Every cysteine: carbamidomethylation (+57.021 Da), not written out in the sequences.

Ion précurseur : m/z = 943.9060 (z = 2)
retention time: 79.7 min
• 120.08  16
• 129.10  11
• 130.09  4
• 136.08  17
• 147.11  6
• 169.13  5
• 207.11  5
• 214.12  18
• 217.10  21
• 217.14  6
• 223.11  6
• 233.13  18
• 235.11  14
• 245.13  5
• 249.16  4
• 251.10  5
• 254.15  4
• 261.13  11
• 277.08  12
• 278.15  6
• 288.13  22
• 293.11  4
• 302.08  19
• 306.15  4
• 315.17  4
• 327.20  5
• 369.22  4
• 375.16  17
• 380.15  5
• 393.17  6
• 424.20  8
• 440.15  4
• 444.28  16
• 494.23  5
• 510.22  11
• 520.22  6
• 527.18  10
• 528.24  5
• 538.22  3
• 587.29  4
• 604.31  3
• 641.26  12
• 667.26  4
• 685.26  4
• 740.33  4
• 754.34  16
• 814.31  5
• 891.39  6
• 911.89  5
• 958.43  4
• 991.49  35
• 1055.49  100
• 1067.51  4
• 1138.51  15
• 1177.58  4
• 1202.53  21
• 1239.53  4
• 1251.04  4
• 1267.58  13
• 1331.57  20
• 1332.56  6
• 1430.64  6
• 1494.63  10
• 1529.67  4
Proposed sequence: FSASYEM[+15.9949]PGFLM[+15.9949]SEMK
Posterior probability: 98%
Chemical formula: C83H123N17O27S3 | Intensity explained: 66% | Backbone bonds with an ion: 12 of 15 | Stretches of unproven order: F1-S2, G9-F10, S13-E14
Peaks accounted for:
m/z 120.08: F immonium
m/z 129.10: y1-H2O
m/z 130.09: y1-NH3
m/z 136.08: Y immonium
m/z 147.11: y1
m/z 207.11: a2
m/z 217.10: b2-H2O
m/z 223.11: internal-SY-CO
m/z 235.11: b2
m/z 251.10: internal-SY
m/z 261.13: y2-NH3
m/z 277.08: internal-EM[+15.9949]
m/z 278.15: y2
m/z 288.13: b3-H2O
m/z 293.11: internal-YE
m/z 306.15: b3
m/z 375.16: b4-H2O
m/z 380.15: internal-SYE
m/z 393.17: b4
m/z 440.15: internal-YEM[+15.9949]
m/z 494.23: y4
m/z 527.18: internal-SYEM[+15.9949]
m/z 528.24: y9++
m/z 538.22: b5-H2O
m/z 641.26: y5
m/z 754.34: y6
m/z 814.31: b7-H2O
m/z 958.43: y8
m/z 991.49: y9-CH4SO
m/z 1055.49: y9
m/z 1202.53: y10
m/z 1331.57: y11
m/z 1494.63: y12

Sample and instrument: This one is from Arabidopsis thaliana. Conditions of this sample: strain: Columbia-0; genotype: wild type. Digestion: trypsin. Data were collected with HCD fragmentation on Q Exactive HF.